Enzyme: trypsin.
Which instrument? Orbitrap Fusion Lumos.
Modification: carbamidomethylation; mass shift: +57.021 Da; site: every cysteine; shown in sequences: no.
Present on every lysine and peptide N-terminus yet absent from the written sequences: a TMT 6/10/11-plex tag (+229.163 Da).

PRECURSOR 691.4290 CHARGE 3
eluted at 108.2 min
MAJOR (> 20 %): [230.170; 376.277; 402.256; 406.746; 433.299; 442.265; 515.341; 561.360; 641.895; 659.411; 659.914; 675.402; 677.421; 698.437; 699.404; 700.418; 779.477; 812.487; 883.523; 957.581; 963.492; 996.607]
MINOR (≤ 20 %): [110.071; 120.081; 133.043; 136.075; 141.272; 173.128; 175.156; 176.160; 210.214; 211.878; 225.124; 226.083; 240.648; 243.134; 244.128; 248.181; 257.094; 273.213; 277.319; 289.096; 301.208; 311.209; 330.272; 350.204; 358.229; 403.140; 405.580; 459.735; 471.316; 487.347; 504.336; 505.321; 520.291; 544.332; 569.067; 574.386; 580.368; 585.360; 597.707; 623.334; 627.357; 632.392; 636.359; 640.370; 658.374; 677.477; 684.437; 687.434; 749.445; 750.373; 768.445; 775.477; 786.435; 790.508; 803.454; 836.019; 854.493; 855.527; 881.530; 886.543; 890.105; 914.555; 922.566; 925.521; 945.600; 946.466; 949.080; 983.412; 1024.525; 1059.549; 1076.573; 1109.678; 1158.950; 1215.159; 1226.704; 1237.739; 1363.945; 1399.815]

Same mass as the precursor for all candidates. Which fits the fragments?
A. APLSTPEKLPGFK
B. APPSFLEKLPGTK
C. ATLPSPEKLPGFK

Selected: C, ATLPSPEKLPGFK. Matched ions (b and y): 12 for A, 3 for B and 16 for C.

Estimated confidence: 0.99
Labelled peaks: immonium F 120.08, intact tag 230.17, a(1) 273.21, b(1) 301.21, y(1) 376.28, b(2) 402.26, a(3) 487.35, b(3) 515.34, y(6)(2+) 574.39, y(3) 580.37, b(8)(2+) 641.90, y(4)-H2O 659.41, y(4) 677.42, y(8)(2+) 687.43, b(9)(2+) 698.44, int PSPEK 768.45, b(11)(2+) 775.48, y(10)(2+) 779.48, y(5) 790.51, y(11)(2+) 836.02, int PSPEKL 881.53, y(12)(2+) 886.54, b(7) 925.52
Likely co-fragmented peptide: QLNNLALLCQNQGK [z=3] - y(2) 433.30, b(2) 471.32, y(3) 561.36, b(3) 585.36, y(4) 675.40, b(4) 699.40, b(5) 812.49, b(6) 883.52, y(6) 963.49, b(7) 996.61, y(7) 1076.57